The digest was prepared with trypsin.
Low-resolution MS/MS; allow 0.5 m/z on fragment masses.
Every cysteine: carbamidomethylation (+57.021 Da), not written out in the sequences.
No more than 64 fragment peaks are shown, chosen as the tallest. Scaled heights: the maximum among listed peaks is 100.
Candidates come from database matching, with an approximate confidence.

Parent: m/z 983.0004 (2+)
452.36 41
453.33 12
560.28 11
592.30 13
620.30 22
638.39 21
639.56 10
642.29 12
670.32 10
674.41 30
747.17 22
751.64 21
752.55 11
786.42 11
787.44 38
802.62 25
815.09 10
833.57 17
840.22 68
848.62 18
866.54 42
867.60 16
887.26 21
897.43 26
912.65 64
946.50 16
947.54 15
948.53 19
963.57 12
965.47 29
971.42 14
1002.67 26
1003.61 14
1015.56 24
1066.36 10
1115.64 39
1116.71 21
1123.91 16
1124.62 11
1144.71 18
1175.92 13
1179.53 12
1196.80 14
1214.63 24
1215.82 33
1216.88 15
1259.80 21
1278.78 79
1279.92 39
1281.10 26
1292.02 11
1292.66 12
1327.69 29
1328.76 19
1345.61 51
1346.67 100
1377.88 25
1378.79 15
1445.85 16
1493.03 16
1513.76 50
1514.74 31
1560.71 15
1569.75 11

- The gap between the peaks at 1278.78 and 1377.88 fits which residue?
  Spacing 99.10 -> valine (V), residue mass 99.07.

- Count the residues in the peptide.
  A total of 17 residues.

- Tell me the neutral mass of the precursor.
  Evaluating 2 × (m/z − 1.00728) gives 1963.986 Da.

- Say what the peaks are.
  452.36 y(4) | 638.39 y(5) +W | 751.64 y(6) +I | 866.54 y(7) +D | 1002.67 y(8) +K[Label:13C(6)15N(2)] | 1115.64 y(9) +L | 1278.78 y(10) +Y | 1377.88 y(11) +V | 1493.03 y(12) +D | 747.17 y(12) 2+ | 840.22 y(14) 2+ +GE | 963.57 b(9) | 1214.63 b(11) +K[Label:13C(6)15N(2)]D | 1327.69 b(12) +I | 1513.76 b(13) +W | 670.32 b(7)-NH3 | 946.50 b(9)-NH3 | 560.28 a(6) | 453.33 y(4) iso1 | 639.56 y(5) iso1 | 752.55 y(6) iso1 | 867.60 y(7) iso1 | 1003.61 y(8) iso1 | 1116.71 y(9) iso1 | 1279.92 y(10) iso1 | 1328.76 b(12) iso1 | 1378.79 y(11) iso1 | 1514.74 b(13) iso1

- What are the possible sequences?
    GNDGEDVYLK[Label:13C(6)15N(2)]DIWPSIK[Label:13C(6)15N(2)] (almost certain)